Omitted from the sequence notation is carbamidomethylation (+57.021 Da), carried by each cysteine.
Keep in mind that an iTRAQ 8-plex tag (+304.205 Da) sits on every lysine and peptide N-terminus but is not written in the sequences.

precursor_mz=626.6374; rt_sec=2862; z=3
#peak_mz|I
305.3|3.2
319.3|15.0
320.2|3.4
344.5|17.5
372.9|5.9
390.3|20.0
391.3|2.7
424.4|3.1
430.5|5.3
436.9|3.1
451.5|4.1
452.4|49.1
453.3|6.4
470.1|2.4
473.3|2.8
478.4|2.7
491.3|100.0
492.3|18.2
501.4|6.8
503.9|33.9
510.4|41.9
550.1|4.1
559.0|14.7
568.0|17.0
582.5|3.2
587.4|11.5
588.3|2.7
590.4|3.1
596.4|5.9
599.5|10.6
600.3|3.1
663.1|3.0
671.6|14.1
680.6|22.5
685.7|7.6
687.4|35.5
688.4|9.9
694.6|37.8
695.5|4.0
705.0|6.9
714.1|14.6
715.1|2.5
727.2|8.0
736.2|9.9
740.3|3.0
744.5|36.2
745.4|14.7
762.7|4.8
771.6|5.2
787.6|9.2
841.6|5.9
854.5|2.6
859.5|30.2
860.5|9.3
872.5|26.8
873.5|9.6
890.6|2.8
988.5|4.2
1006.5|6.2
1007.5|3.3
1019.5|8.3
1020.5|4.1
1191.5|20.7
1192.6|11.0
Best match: FYEQM[+15.9949]N[+0.9840]GPVTAGSR
Estimated confidence: 85%
Calculated monoisotopic mass: 1876.8932 Da
Precursor mass error: -1.5 ppm
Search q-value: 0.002
Stretches of unproven order: Y2-E3, N6-G7, G12-R14
Fragment ions: 319.3 -> y3, 390.3 -> y4, 491.3 -> y5, 590.4 -> y6, 687.4 -> y7, 344.5 -> y7(2+), 859.5 -> y9, 430.5 -> y9(2+), 1006.5 -> y10, 503.9 -> y10(2+), 568.0 -> y11(2+), 714.1 -> y13(2+), 452.4 -> b1, 872.5 -> b4, 1019.5 -> b5, 510.4 -> b5(2+), 1191.5 -> b7, 596.4 -> b7(2+), 694.6 -> b9(2+), 473.3 -> y5-18, 988.5 -> y10-18, 854.5 -> b4-18, 736.2 -> b10-18(2+), 771.6 -> b11-18(2+), 424.4 -> a1, 587.4 -> a2 or b7-18(2+), 744.5 -> y8 or b3, 391.3 -> y4 M+1, 453.3 -> b1 M+1, 492.3 -> y5 M+1, 688.4 -> y7 M+1, 860.5 -> y9 M+1, 873.5 -> b4 M+1, 1007.5 -> y10 M+1, 1020.5 -> b5 M+1, 1192.6 -> b7 M+1

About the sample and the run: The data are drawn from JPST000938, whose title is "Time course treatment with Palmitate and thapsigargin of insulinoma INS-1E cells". Species sampled: Rattus rattus. Digest: trypsin. How were the spectra acquired? On LTQ Orbitrap Velos, using CID. MS2 resolution: low (0.5 m/z tolerance).